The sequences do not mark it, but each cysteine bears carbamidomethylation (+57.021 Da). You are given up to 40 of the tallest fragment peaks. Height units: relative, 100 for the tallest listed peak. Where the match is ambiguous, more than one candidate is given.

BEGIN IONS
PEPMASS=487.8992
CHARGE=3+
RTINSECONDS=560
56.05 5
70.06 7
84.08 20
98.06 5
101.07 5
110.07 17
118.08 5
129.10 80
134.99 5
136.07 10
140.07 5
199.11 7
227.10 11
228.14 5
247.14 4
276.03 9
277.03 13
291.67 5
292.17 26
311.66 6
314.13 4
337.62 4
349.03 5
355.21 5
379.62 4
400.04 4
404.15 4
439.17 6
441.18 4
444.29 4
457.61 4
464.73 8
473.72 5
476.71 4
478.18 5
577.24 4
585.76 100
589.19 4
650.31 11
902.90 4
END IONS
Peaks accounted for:
- y3 +AHK, 355.21
- y5++ +VQ, 291.67
- y10++, 585.76
- b2 +YK, 292.17
- y1-H2O, 129.10
- y10-NH3++, 577.24
- int(PESCD), 589.19
- immonium P, 70.06
- immonium H, 110.07
- immonium Y, 136.07
Top candidate: YKPESCDVQAHK, probable, 90%
Share of listed intensity explained: 59% | Cleavages seen: 3 of 11 | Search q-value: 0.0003 | Source protein: peptidylprolyl isomerase (L484_015820, W9RP68) | Position in protein: 38-49

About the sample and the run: The specimen is from Morus alba. Recorded for this sample: material: suspension culture cells; extract: total protein, phenol extraction, tryptic digest. The sample was digested using trypsin. Mass spectrometer: 6550 iFunnel Q-TOF LC/MS. Fragmentation method: CID.